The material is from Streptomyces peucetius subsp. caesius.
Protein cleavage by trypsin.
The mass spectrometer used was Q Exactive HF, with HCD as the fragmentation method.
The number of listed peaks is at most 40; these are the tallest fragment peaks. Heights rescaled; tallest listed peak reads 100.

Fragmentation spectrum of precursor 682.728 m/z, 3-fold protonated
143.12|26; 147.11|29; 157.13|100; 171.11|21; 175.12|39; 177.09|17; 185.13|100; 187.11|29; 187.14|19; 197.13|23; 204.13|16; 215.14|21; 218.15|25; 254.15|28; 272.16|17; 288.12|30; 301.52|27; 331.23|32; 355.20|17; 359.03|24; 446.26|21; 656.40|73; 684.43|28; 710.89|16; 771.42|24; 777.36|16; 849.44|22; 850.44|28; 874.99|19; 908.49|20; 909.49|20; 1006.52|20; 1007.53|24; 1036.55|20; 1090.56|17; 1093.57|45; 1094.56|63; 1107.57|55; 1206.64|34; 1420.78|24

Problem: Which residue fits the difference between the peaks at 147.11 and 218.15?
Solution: Between the peaks lies a gap of 71.04, matching alanine (A), for which the residue mass is 71.04.

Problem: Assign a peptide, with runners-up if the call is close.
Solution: {"LALGTGITLVAQHDPIDLAK": 0.99}

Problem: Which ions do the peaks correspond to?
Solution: {"147.11": "y1", "218.15": "y2", "331.23": "y3", "446.26": "y4", "656.40": "y6", "771.42": "y7", "908.49": "y8", "1036.55": "y9", "1107.57": "y10", "1206.64": "y11", "1420.78": "y13", "710.89": "y13++", "874.99": "y17++", "185.13": "b2", "1090.56": "y10-NH3", "157.13": "a2", "143.12": "internal-LG-CO", "171.11": "internal-LG", "187.14": "internal-IT-CO", "197.13": "internal-IT-H2O", "215.14": "internal-IT", "254.15": "internal-LGT-H2O", "272.16": "internal-LGT", "909.49": "y8 isotope"}

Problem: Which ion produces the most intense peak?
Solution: Identity of m/z 157.13: a2 - the first 2 residues (LA), charge 1+, minus CO.

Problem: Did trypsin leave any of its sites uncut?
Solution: The peptide contains none.

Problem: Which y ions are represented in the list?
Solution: y1, y2, y3, y4, y6, y7, y8, y9, y10, y11, y13 and y17.